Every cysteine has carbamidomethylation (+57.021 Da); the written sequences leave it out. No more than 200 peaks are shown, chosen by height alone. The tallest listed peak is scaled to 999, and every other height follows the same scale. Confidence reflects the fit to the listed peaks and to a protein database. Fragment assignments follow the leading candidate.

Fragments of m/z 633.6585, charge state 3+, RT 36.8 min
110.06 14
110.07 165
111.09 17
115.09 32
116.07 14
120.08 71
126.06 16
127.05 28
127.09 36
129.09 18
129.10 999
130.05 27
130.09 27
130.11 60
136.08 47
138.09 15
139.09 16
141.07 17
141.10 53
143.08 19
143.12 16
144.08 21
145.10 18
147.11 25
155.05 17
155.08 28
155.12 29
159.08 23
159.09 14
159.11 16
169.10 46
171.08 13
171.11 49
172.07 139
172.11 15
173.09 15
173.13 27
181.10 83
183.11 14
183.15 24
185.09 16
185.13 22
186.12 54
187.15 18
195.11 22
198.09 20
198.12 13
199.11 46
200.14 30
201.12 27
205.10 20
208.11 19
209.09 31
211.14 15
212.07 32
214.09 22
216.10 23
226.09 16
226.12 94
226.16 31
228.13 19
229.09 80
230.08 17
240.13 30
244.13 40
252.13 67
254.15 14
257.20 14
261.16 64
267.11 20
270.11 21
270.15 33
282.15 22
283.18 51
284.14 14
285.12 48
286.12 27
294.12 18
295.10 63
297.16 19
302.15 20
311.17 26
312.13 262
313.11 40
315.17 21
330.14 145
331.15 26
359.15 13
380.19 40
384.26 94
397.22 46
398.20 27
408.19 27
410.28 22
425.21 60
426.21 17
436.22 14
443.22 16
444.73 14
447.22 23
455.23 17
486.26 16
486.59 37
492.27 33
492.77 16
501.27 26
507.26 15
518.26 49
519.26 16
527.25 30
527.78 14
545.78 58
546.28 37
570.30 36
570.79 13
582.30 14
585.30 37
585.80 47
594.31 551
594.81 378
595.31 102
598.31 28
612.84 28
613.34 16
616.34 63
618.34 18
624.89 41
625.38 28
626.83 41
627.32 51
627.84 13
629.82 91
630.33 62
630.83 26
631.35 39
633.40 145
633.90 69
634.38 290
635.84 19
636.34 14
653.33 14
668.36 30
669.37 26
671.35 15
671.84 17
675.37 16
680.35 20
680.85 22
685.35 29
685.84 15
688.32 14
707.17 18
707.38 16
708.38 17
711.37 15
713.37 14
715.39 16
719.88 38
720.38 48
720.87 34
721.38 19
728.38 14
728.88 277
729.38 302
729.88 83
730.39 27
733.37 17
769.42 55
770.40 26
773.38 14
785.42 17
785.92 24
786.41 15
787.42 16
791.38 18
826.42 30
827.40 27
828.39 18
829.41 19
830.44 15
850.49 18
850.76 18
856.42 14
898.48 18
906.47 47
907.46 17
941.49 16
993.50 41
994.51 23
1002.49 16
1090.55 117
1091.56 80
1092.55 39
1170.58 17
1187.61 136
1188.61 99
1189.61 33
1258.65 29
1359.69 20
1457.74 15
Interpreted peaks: 110.07 is imm(H), 144.08 is a2, 155.05 is b2-17, 159.09 is imm(W), 172.07 is b2, 198.09 is GGT-18 internal, 205.10 is y1, 212.07 is b3-17, 216.10 is GGT internal, 229.09 is b3, 252.13 is PTA-18 internal, 270.15 is PTA internal, 282.15 is PPS internal, 302.15 is a4, 312.13 is b4-18, 313.11 is b4-17, 330.14 is b4, 331.15 is b4 M+1, 425.21 is b5-18, 426.21 is b5-18 M+1, 443.22 is b5, 444.73 is y7-18^2+, 545.78 is y9^2+, 546.28 is y9^2+ M+1, 585.30 is y10-18^2+, 585.80 is y10-18^2+ M+1, 594.31 is y10^2+, 594.81 is y10^2+ M+1, 595.31 is y10^2+ M+2, 629.82 is y11^2+, 630.33 is y11^2+ M+1, 630.83 is y11^2+ M+2, 668.36 is y5, 669.37 is y5 M+1, 671.35 is y12-18^2+, 671.84 is y12-17^2+, 680.35 is y12^2+, 680.85 is y12^2+ M+1, 719.88 is y13-18^2+, 720.38 is y13-18^2+ M+1, 728.88 is y13^2+, 729.38 is y13^2+ M+1, 729.88 is y13^2+ M+2, 769.42 is y6, 785.42 is y14^2+, 785.92 is y14^2+ M+1, 906.47 is b10, 993.50 is b11, 994.51 is b11 M+1, 1090.55 is y9, 1091.56 is y9 M+1, 1170.58 is y10-17, 1187.61 is y10, 1188.61 is y10 M+1, 1189.61 is y10 M+2, 1258.65 is y11, 1359.69 is y12
First choice: NGGTIPTAPPSHTGRHLW
Certainty: firm, 99%
PTMs: none | Molecular formula: C84H127N27O24 | Bond coverage: 13 of 17 | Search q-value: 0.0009 | Protein: G-protein coupled receptor family C group 5 member B (GPRC5B, Q9NZH0) | Residues: 386-403 | Taxon: Homo sapiens

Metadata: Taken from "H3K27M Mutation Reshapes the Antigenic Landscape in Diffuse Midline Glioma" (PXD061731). Material from Homo sapiens was analysed. Sample conditions: strain: BT245; material: cells; genotype: H3K27M knockout (mutant H3F3A allele disrupted); health: diffuse midline glioma, H3K27-altered; treatment: untreated; medium: tumour stem medium; extract: HLA class I immunoprecipitation (W6/32). Digestion protocol: none (no protease). Fragment spectra were generated by HCD and measured on Orbitrap Exploris 480.